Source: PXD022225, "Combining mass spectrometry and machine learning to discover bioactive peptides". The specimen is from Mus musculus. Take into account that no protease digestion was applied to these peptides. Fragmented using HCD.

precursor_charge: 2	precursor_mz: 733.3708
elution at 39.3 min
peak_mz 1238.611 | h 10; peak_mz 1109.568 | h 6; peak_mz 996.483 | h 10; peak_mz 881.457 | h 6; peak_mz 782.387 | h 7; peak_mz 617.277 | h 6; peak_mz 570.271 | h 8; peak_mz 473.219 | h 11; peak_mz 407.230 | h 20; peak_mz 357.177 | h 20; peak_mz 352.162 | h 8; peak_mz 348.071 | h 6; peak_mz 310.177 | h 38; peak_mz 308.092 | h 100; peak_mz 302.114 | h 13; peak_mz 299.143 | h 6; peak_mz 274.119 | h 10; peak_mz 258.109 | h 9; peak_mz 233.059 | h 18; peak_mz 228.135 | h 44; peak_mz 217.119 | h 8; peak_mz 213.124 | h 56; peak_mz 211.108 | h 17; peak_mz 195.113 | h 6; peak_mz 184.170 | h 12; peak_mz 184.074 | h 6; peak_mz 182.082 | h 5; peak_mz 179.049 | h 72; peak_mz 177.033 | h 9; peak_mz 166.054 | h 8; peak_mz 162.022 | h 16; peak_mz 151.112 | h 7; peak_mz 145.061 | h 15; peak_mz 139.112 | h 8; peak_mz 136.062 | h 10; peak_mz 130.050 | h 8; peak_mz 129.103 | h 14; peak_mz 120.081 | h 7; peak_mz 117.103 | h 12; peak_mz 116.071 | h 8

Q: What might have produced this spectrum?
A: VQELDVKCSGPPPP [99%]

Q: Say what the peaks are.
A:
116.071 y1
195.113 y2-H2O
211.108 b2-NH3
213.124 y2
228.135 b2
310.177 y3
357.177 b3
407.230 y4
570.271 b11-NH3²⁺
782.387 y8
881.457 y9
996.483 y10
1109.568 y11
1238.611 y12

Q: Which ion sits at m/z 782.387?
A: Identity of m/z 782.387: y8 - the last 8 residues (KCSGPPPP), charge 1+.